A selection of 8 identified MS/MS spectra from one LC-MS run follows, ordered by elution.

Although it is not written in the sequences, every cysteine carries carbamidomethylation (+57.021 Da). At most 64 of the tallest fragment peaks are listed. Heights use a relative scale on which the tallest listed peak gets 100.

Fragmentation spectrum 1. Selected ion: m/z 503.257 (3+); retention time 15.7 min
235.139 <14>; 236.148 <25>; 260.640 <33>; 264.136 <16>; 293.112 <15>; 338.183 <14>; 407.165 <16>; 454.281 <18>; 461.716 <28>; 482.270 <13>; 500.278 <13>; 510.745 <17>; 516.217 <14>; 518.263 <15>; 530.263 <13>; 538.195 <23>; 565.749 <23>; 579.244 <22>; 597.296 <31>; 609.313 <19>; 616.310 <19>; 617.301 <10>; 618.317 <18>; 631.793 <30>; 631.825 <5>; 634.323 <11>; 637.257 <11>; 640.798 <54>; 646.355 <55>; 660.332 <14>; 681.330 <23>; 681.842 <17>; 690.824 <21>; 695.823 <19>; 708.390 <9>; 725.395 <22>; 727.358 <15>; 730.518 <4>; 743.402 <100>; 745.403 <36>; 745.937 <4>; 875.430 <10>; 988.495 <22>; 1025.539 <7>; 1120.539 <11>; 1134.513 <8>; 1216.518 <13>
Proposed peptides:
* KVYENMPERVDK (prob. 99%)
Modifications: none; Matched intensity: 50%; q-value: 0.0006; Precursor neutral mass: 1506.749 Da
Fragment annotation: b4^2 = 260.640 | int YE = 293.112 | int PERV = 482.270 | y4-NH3 = 500.278 | int YENM = 538.195 | int PERVD = 597.296 | b5-H2O = 616.310 | b5-NH3 = 617.301 | y10-H2O^2 = 631.793 | b5 = 634.323 | y10^2 = 640.798 | y5 = 646.355 | b11^2 = 681.330 | y6-H2O = 725.395 | y6 = 743.402 | y8 = 988.495

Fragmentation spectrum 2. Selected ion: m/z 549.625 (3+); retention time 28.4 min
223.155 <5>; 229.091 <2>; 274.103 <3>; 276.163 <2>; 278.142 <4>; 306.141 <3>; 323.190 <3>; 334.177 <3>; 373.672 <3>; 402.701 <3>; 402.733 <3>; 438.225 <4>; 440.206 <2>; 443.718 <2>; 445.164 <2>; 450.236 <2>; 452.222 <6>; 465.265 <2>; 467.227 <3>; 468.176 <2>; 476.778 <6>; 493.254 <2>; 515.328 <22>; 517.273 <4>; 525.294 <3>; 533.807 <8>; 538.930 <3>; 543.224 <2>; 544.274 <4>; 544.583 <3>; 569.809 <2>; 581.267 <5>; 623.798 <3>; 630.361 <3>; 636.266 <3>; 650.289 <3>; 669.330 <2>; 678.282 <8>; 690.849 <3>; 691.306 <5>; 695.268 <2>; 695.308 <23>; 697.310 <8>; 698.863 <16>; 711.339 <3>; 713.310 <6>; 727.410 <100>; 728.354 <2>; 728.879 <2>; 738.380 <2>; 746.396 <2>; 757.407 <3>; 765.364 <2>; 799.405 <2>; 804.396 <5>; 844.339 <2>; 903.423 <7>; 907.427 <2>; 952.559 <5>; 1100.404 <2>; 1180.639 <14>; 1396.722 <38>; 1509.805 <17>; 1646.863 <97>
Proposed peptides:
* HITDNNPKPDLNIR (prob. 99%)
Modifications: none; Matched intensity: 75%; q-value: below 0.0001; Precursor neutral mass: 1645.853 Da
Fragment annotation: a2 = 223.155 | b8-NH3^2 = 452.222 | b4 = 467.227 | y8^2 = 476.778 | y4 = 515.328 | y9-NH3^2 = 525.294 | y9^2 = 533.807 | b5 = 581.267 | y5 = 630.361 | b6-NH3 = 678.282 | b6 = 695.308 | y12^2 = 698.863 | y6 = 727.410 | b13-NH3^2 = 728.354 | y13-H2O^2 = 746.396 | b8-NH3 = 903.423 | y8 = 952.559 | y10 = 1180.639 | y12 = 1396.722 | y13 = 1509.805 | precursor = 1646.863

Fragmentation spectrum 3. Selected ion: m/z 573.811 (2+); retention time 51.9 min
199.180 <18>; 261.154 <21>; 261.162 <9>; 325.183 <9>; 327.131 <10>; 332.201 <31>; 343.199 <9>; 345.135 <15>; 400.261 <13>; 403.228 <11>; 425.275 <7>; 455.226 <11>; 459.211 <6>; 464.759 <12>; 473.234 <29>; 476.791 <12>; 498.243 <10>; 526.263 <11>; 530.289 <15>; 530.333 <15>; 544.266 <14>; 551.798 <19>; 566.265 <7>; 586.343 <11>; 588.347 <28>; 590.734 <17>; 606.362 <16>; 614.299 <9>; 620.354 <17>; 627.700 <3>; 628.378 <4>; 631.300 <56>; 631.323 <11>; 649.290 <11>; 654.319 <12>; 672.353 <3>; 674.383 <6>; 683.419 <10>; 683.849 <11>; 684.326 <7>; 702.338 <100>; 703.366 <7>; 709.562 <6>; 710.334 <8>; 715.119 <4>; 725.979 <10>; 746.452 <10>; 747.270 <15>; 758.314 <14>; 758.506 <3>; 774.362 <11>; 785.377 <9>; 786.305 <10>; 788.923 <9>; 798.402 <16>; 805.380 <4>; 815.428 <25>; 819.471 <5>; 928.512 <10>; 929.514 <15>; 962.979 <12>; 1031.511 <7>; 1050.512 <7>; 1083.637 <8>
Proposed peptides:
* AFLLASAPDNK (prob. 99%)
Modifications: none; Matched intensity: 42%; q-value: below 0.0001; Precursor neutral mass: 1145.607 Da
Fragment annotation: y2 = 261.154 | int PDN = 327.131 | b3 = 332.201 | int LASA = 343.199 | y4-H2O = 455.226 | y9^2 = 464.759 | y4 = 473.234 | y5-H2O = 526.263 | y5 = 544.266 | y6 = 631.300 | b7 = 674.383 | y7-H2O = 684.326 | y7 = 702.338 | y8-NH3 = 798.402 | y8 = 815.428 | y9 = 928.512

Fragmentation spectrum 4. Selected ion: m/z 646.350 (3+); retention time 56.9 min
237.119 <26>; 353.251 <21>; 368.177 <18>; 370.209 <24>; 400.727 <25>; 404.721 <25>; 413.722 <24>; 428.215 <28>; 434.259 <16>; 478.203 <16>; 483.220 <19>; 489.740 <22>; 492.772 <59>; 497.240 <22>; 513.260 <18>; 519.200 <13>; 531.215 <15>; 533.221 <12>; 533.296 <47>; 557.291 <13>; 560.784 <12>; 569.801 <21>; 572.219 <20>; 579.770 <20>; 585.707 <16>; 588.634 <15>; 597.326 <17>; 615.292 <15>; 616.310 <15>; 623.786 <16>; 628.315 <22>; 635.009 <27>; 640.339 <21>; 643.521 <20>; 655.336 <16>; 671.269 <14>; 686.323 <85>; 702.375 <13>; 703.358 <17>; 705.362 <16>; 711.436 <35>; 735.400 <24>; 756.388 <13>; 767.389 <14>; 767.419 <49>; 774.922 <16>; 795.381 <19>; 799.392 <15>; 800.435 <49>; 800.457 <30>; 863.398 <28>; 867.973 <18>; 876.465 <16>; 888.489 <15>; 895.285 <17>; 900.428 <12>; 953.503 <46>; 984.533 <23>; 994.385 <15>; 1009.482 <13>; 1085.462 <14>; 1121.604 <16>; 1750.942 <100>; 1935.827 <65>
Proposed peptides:
* SVTTLSHQVPSPGLLSDAK (prob. 90%)
Modifications: none; Matched intensity: 26%; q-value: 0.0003; Precursor neutral mass: 1936.028 Da
Fragment annotation: y8^2 = 400.727 | y10^2 = 492.772 | y5 = 533.296 | b11-NH3^2 = 560.784 | y12-H2O^2 = 597.326 | precursor-H2O^3 = 640.339 | y15^2 = 774.922 | y8 = 800.457 | b9 = 953.503 | y10 = 984.533 | y17 = 1750.942

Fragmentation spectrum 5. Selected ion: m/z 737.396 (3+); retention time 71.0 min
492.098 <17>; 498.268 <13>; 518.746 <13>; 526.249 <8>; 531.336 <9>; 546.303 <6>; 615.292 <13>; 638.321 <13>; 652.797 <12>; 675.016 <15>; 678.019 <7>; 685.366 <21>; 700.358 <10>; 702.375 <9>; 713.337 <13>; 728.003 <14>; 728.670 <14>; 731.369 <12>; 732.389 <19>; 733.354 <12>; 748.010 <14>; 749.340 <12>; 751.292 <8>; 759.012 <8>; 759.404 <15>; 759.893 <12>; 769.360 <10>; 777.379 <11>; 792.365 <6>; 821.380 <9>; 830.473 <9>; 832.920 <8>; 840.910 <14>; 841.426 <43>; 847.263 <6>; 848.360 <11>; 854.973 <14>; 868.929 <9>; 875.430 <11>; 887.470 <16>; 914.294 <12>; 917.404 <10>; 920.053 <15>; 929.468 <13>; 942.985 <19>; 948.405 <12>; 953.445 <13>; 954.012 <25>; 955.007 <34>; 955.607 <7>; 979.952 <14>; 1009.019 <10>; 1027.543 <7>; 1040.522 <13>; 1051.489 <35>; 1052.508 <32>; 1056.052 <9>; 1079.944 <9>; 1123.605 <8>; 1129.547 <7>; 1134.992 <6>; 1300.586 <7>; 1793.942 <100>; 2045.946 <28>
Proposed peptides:
* VGFIIYNPEEEKFIRPMK (prob. 90%)
Modifications: none; Matched intensity: 23%; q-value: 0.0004; Precursor neutral mass: 2209.166 Da
Fragment annotation: y16^3 = 685.366 | y11^2 = 702.375 | y12^2 = 759.404 | y13^2 = 840.910 | b8-NH3 = 887.470 | y15^2 = 954.012 | y16^2 = 1027.543 | y17^2 = 1056.052 | y14 = 1793.942

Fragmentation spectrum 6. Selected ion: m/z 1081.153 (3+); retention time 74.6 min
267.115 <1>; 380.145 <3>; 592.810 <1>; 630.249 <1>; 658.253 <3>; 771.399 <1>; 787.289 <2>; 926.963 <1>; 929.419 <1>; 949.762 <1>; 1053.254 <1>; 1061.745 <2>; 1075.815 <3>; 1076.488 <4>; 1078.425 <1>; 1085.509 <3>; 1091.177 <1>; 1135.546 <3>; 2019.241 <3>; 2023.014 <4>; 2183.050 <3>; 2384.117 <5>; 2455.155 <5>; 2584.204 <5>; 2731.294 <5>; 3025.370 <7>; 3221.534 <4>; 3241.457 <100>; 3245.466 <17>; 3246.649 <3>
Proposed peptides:
* SEYMFEANSCGILSAIHEQSADINQGVDR (prob. 90%)
Modifications: only the fixed ones; Matched intensity: 74%; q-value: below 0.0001; Precursor neutral mass: 3240.437 Da
Fragment annotation: b3 = 380.145 | b5 = 658.253 | b6 = 787.289 | y17^2 = 926.963 | y21^2 = 1135.546 | y19 = 2023.014 | y20 = 2183.050 | y22 = 2384.117 | y23 = 2455.155 | y24 = 2584.204 | y25 = 2731.294 | y27 = 3025.370 | precursor = 3241.457

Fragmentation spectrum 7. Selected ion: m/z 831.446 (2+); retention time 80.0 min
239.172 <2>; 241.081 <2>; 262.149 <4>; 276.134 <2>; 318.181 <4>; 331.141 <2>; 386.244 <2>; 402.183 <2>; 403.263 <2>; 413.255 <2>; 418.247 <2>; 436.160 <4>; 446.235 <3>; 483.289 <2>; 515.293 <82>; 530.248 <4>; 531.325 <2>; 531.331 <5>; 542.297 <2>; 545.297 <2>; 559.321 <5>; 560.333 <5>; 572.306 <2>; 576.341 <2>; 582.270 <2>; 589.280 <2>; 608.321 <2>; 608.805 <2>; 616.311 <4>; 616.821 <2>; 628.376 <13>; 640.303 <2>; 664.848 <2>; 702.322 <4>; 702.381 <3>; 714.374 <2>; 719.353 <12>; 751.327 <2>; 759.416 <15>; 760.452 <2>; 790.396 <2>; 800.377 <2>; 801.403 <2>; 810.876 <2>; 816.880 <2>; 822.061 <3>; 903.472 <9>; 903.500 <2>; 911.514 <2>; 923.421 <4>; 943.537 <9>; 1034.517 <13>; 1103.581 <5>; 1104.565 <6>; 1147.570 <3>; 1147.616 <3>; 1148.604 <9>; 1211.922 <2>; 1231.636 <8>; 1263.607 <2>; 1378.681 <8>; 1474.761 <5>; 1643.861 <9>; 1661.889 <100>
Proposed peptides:
* IGLFQCIAMIPGVSR (prob. 99%)
Modifications: only the fixed ones; Matched intensity: 75%; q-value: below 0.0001; Precursor neutral mass: 1660.877 Da
Fragment annotation: y2 = 262.149 | int FQ = 276.134 | int GLF = 318.181 | int QCI = 402.183 | b4-H2O = 413.255 | y4 = 418.247 | int GLFQ = 446.235 | y5 = 515.293 | a5 = 531.325 | b5-NH3 = 542.297 | b5 = 559.321 | y11^2 = 616.311 | y6 = 628.376 | b6-NH3 = 702.322 | b6 = 719.353 | y7 = 759.416 | b8 = 903.472 | y9 = 943.537 | b9 = 1034.517 | y10 = 1103.581 | b10 = 1147.616 | y11 = 1231.636 | y12 = 1378.681 | y13-NH3 = 1474.761 | precursor = 1661.889

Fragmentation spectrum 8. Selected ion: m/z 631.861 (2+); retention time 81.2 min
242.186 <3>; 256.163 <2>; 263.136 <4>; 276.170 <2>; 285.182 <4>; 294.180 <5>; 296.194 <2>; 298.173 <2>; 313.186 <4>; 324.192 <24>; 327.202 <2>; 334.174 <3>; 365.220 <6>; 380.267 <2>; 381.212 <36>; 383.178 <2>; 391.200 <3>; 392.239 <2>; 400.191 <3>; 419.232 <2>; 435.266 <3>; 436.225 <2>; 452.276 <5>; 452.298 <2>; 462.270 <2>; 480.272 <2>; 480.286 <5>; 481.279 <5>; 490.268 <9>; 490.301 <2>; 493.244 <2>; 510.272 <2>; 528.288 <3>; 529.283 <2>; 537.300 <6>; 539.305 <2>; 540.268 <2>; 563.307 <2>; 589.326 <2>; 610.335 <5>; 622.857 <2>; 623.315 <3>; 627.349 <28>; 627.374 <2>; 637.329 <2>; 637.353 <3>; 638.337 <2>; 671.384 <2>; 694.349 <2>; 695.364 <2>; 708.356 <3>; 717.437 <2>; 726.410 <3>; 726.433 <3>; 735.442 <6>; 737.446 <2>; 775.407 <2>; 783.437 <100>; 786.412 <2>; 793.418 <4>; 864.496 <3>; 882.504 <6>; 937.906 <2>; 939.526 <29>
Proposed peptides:
* (pyro)-QVLGVGVVYAFK (prob. 99%)
Modifications: cyclisation to pyroglutamate on the N-terminus; Matched intensity: 73%; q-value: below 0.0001; Precursor neutral mass: 1261.707 Da
Fragment annotation: int VGV = 256.163 | int VY = 263.136 | y2-H2O = 276.170 | y2 = 294.180 | a3 = 296.194 | int GVGV = 313.186 | b3 = 324.192 | int LGVG = 327.202 | int VYA = 334.174 | y3 = 365.220 | b4 = 381.212 | b5-H2O = 462.270 | b5 = 480.286 | y4-H2O = 510.272 | y4 = 528.288 | b6 = 537.300 | precursor-H2O^2 = 622.857 | y5 = 627.349 | b8-H2O = 717.437 | y6 = 726.410 | b8 = 735.442 | y7 = 783.437 | y8 = 882.504 | y9 = 939.526

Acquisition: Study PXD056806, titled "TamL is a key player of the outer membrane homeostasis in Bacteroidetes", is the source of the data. Material from Flavobacterium johnsoniae was analysed. Sample details: medium: CYE medium. Protease used: trypsin. The instrument in this experiment was timsTOF Pro.